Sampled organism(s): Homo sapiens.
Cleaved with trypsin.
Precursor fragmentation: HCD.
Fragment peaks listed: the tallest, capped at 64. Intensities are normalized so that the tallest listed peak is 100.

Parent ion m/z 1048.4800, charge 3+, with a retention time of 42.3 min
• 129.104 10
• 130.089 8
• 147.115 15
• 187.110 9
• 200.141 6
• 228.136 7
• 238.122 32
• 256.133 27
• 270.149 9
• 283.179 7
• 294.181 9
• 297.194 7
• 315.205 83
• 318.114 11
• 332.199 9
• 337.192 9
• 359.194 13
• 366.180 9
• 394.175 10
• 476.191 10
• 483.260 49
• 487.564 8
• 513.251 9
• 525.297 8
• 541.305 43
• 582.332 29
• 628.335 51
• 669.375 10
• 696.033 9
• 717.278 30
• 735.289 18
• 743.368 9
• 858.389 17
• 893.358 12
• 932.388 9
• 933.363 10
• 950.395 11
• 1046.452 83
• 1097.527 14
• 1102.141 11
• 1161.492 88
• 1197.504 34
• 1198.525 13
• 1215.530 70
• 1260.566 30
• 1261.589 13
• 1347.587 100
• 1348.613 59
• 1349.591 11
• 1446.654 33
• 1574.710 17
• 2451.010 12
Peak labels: y1 (147.115), y3 (315.205), y5 (541.305), y6 (628.335), y7 (743.368), y8 (858.389), y10 (1046.452), y11 (1161.492), y12 (1260.566), y13 (1347.587), y14 (1446.654), y15 (1574.710), y22++ (1097.527), b5 (476.191), b7 (735.289), b9 (893.358), b10 (950.395), b13 (1215.530), y1-H2O (129.104), y1-NH3 (130.089), y2-H2O (200.141), y3-H2O (297.194), b7-H2O (717.278), b10-NH3 (933.363), b13-H2O (1197.504), int(VS) (187.110), int(VQ) (228.136), int(PGT-H2O) (238.122), int(PGT) (256.133), int(MGE) (318.114), int(PGTVQ) (483.260), int(PGTVQV) (582.332)
Suggested sequence: ASMGEMQASGPPAPGTVQVSVN[Deamidated]GMDDSPEPAK
Assignment confidence: confident
Other possibilities: n/a
Explained intensity: 80%
Source protein: Pleckstrin homology domain-containing family O member 2 (PLEKHO2, Q8TD55)
Position in protein: 323-354